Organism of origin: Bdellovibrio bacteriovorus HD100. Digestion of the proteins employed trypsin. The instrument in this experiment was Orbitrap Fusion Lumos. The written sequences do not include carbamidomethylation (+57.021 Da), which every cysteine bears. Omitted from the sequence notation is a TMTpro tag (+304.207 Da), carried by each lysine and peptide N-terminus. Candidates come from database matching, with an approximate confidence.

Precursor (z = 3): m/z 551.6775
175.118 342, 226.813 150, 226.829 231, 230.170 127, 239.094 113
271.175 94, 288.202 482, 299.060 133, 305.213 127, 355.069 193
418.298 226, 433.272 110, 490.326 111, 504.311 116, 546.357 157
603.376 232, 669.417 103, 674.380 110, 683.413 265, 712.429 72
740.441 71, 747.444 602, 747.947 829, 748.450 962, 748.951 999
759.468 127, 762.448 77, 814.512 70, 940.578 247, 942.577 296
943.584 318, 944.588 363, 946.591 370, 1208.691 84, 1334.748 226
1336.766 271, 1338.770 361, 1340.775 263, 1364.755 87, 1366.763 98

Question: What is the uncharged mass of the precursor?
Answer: Applying (m/z − 1.00728) × 3 yields 1652.011 Da.

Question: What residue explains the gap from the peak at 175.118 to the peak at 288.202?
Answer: The observed gap, 113.084, agrees with the residue mass of leucine or isoleucine (L/I), 113.084.

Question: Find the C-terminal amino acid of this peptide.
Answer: That is arginine (R).

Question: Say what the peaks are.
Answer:
y1 +R	175.118
y2 +L	288.202
y6	674.380
b1 +I	418.298
b3 2+ +KE	490.326
b7 2+	683.413
y2-NH3	271.175
cleaved tag	305.213

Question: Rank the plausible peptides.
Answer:
1. IKEISGELR (prob. 90%)
2. IKEISGEIR (prob. 5%)
These differ only by I and L, which have the same mass.

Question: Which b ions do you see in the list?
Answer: b1, b3 and b7.